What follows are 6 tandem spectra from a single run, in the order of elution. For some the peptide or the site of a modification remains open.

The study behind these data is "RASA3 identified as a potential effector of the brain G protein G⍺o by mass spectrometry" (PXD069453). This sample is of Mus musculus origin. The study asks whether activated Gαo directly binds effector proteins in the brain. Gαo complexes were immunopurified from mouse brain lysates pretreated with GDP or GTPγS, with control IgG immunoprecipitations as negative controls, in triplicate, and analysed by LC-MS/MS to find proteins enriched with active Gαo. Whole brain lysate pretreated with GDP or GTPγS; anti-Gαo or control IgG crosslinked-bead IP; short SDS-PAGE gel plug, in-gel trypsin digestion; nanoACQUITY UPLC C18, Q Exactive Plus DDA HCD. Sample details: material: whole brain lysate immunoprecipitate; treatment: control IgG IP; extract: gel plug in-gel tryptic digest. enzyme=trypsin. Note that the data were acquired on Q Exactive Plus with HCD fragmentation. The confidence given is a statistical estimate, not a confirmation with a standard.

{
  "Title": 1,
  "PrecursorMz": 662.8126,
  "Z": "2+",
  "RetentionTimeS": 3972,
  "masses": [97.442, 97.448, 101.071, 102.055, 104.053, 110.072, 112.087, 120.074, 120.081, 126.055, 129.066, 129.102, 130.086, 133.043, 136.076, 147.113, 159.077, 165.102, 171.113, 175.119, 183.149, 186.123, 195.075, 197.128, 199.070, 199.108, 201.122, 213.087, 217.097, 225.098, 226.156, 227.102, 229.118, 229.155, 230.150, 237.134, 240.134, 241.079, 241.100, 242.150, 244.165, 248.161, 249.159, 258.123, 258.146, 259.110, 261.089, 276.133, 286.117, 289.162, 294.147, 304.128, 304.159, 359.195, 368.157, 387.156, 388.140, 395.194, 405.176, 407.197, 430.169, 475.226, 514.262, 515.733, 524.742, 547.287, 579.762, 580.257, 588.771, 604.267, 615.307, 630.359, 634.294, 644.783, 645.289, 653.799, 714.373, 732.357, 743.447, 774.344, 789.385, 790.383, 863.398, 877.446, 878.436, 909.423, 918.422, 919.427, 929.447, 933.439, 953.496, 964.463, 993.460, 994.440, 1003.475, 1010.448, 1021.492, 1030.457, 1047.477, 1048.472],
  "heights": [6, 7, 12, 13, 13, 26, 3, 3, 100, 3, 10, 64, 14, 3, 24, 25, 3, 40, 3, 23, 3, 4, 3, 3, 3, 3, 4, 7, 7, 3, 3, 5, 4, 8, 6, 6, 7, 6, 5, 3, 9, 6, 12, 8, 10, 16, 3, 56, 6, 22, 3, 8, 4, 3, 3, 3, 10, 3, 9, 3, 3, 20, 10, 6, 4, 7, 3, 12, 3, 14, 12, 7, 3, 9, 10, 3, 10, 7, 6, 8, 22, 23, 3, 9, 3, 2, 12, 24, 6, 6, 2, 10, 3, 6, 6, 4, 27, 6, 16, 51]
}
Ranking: {"[Acetyl]-NFGSYVTHETK": "80%", "anything else": "20%"}
Peaks accounted for: immonium F 120.08 | y1-H2O 129.10 | a2 276.13 | y9 1021.49 | immonium H 110.07 | y1 147.11 | immonium Y 136.08 | y1-NH3 130.09 | immonium E 102.06 | y5 615.31 | a1 129.07 | y8 964.46 | y4 514.26 | y6 714.37 | y7 877.45 | b2 304.13 | y2 248.16 | y9-H2O 1003.48 | b2-H2O 286.12 | y2-H2O 230.15 | precursor-H2O^2 653.80 | b4-H2O 430.17 | y3-H2O 359.20 | internal THE 368.16

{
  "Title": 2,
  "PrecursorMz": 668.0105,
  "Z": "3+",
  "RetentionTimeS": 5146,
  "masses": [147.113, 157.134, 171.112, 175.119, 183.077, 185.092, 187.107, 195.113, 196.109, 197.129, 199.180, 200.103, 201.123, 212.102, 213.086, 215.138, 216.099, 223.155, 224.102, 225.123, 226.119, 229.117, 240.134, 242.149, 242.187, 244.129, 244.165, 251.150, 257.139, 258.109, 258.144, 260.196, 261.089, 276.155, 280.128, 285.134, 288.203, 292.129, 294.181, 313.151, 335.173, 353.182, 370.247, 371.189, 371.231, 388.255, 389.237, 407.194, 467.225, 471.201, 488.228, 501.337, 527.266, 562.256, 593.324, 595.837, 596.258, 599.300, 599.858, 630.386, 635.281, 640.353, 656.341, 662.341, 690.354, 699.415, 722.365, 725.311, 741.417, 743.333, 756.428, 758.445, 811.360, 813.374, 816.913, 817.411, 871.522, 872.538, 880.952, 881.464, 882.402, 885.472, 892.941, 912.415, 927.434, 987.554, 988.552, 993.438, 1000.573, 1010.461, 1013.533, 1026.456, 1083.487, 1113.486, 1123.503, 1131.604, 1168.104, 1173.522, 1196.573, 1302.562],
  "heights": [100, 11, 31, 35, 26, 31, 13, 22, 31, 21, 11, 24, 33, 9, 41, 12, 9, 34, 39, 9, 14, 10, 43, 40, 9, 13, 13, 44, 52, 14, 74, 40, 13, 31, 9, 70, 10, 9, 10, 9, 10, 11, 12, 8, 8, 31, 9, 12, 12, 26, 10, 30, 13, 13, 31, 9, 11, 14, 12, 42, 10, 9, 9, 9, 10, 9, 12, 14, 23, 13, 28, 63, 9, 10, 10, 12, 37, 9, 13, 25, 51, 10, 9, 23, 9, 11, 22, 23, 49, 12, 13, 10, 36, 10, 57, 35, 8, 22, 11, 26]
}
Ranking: {"[Acetyl]-AQKDEEKMEIQEIQLK": "45%", "AQK[Acetyl]DEEKMEIQEIQLK": "40%", "anything else": "15%"}
Peaks accounted for (top candidate): y1 147.11 | y6 758.45 | y8 1000.57 | y5 630.39 | y2 260.20 | b2-H2O 224.10 | y7 871.52 | y9 1131.60 | y3 388.26 | y4 501.34 | y6-NH3 741.42 | b6-H2O 725.31 | y14^2 880.95 | b6 743.33 | y3-H2O 370.25 | b4-H2O 467.23 | y13^2 iso1 817.41 | b5-H2O 596.26 | b3-NH3 353.18 | y13^2 816.91 | b9-H2O 1113.49 | y2-H2O 242.19 | precursor-NH3^3 662.34 | internal EIQ 371.19 | y3-NH3 371.23

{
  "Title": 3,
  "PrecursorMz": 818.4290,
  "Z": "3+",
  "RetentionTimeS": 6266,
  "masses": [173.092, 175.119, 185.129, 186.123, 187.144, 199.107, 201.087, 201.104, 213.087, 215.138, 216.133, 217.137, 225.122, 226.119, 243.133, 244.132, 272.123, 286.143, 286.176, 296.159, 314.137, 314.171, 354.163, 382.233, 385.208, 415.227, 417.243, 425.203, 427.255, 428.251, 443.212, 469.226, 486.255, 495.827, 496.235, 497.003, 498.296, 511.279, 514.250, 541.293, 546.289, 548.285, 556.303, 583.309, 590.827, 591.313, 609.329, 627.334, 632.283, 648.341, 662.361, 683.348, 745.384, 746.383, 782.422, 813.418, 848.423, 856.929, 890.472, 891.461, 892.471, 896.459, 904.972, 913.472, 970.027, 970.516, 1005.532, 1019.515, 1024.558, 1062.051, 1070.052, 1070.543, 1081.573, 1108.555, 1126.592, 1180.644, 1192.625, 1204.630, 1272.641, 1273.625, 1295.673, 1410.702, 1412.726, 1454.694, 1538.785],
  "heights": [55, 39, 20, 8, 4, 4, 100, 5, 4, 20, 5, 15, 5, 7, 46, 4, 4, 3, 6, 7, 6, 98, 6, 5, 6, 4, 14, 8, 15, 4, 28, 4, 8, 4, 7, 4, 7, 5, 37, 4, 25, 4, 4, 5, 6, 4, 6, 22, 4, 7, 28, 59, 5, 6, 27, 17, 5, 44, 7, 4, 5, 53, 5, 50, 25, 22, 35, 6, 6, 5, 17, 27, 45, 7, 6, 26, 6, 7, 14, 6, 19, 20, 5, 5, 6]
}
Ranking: {"AELEALLSSKDDVGKNVHELER selected as M+1": "99%"}
Peaks accounted for: b2 201.09 | b3 314.17 | y5 683.35 | a2 173.09 | y7 896.46 | y16^2 913.47 | internal EL 243.13 | y9 1081.57 | y15^2 856.93 | y1 175.12 | b5 514.25 | y18^2 1005.53 | b4 443.21 | y6 782.42 | y10 1180.64 | y4 546.29 | y17^2 970.03 | b6 627.33 | y12 1410.70 | internal AL 185.13 | internal EL-CO 215.14 | y11 1295.67 | y19^2 1070.05 | y14^2 813.42 | internal LEAL 427.26 | b12 1272.64 | y3 417.24 | b4-H2O 425.20 | internal GK 186.12 | a5 486.26 | b3-H2O 296.16 | y11^2 648.34 | b5-H2O 496.24 | y10^2 590.83 | b6-H2O 609.33 | a3 286.18 | y13 1538.79 | y20^2 1126.59 | y8 1024.56 | internal EL-H2O 225.12 | y15-NH3^2 848.42 | internal SK 216.13 | y16-NH3^2 904.97 | internal DVG 272.12 | y9^2 541.29

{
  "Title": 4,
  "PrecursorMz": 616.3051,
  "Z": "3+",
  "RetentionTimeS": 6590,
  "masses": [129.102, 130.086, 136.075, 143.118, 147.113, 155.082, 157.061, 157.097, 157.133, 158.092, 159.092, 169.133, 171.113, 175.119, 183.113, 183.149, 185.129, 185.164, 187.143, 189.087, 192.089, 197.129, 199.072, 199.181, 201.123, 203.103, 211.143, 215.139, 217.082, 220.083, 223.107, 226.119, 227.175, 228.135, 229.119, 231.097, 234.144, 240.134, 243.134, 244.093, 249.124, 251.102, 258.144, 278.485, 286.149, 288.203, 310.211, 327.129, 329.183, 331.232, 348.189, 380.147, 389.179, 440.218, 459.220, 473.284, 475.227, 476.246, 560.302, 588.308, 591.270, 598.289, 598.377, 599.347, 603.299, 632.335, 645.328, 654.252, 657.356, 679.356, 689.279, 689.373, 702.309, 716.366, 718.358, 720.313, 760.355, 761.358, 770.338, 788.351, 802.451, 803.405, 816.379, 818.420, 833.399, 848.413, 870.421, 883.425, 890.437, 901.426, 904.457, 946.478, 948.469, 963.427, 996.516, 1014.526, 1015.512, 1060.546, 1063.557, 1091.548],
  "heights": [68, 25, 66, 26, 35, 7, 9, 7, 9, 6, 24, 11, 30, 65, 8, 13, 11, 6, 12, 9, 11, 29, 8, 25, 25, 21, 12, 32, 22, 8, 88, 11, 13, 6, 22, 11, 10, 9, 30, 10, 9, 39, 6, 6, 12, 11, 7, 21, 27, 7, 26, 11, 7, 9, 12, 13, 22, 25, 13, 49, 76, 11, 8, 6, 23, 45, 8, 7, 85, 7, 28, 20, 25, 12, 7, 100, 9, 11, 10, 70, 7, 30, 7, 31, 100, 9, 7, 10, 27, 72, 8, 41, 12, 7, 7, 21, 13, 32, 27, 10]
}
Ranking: {"[Acetyl]-KMEEEVLLLEDQNSK": "70%", "anything else": "30%"}
Peaks accounted for: y7 833.40 | y6 720.31 | y5 591.27 | b7 901.43 | b6 788.35 | y1-H2O 129.10 | y8 946.48 | y1 147.11 | b1 171.11 | b5 689.28 | y3 348.19 | a1 143.12 | y4 476.25 | y6-H2O 702.31 | y1-NH3 130.09 | b8 1014.53 | y4-NH3 459.22 | b7-H2O 883.43 | y2 234.14 | b6-H2O 770.34 | a6 760.36 | b8-H2O 996.52 | y7-NH3 816.38

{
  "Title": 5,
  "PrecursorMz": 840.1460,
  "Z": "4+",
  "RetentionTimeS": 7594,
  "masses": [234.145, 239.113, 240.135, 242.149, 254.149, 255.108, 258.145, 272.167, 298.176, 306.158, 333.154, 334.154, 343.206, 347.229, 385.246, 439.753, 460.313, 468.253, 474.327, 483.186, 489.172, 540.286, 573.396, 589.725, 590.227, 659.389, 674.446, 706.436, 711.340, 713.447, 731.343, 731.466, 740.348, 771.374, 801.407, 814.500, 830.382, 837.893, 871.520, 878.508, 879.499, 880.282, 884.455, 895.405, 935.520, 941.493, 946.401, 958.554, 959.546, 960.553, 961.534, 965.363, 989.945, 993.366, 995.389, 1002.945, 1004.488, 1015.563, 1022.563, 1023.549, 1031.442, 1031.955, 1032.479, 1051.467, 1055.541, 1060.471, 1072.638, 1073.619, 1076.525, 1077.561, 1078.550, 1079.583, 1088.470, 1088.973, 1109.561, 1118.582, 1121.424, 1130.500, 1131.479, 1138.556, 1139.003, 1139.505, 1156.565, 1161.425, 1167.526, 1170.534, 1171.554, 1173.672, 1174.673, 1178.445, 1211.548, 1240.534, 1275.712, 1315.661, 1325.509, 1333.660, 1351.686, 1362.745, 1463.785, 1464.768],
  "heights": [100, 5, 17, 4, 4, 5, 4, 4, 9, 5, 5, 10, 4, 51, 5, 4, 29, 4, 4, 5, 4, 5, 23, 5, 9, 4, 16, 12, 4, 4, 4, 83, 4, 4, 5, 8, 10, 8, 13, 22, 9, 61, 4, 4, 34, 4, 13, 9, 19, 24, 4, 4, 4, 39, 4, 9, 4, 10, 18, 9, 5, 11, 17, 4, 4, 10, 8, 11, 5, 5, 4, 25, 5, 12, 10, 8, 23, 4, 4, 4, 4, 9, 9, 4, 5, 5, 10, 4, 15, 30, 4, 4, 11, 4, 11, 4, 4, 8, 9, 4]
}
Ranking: {"KESESCDCLQGFQLTHSLGGGTGSGM[Oxidation]GTLLISK": "90%"}
Peaks accounted for: y2 234.15 | y7 731.47 | y3 347.23 | y9 935.52 | y4 460.31 | y11 1079.58 | y5 573.40 | y8 878.51 | y10 1022.56 | b2-H2O 240.14 | b19^2 1032.48 | y6 674.45 | y9-CH4SO 871.52 | y23-NH3^2 1109.56 | y10-CH4SO 958.55 | y8-CH4SO 814.50 | internal GTLL 385.25 | internal TH 239.11 | internal QGF 333.15 | y11^2 540.29 | y8^2 439.75 | y7-H2O 713.45 | y16 1464.77 | b25^2 1240.53 | y15 1351.69 | b22-NH3^2 1131.48 | b9 995.39 | b2 258.15 | y15-H2O 1333.66 | internal LQ 242.15

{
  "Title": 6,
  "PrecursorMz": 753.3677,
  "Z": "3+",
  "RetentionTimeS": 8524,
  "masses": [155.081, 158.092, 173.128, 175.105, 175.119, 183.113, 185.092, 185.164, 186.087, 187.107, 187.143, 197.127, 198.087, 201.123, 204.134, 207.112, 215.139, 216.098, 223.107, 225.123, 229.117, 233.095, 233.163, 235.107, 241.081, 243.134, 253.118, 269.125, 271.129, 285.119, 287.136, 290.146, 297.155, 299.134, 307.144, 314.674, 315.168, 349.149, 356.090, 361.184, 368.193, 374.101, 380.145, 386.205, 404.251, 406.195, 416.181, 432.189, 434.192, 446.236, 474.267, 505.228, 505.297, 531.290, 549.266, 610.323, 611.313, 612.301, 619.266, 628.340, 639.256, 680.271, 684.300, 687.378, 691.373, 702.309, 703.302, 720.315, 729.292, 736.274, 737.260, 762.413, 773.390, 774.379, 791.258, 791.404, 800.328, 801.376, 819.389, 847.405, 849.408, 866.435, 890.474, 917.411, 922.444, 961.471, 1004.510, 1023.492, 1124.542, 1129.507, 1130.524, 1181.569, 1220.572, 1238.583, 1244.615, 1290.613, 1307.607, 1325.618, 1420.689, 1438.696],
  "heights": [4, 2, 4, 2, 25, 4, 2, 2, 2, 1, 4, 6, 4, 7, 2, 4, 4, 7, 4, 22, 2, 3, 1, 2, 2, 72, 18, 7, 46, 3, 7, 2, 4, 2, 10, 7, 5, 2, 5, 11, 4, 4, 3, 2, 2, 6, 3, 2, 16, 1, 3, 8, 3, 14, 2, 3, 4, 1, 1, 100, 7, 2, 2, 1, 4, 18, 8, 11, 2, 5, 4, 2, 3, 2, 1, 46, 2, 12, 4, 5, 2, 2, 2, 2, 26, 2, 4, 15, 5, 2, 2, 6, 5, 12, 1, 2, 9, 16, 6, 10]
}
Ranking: no reliable match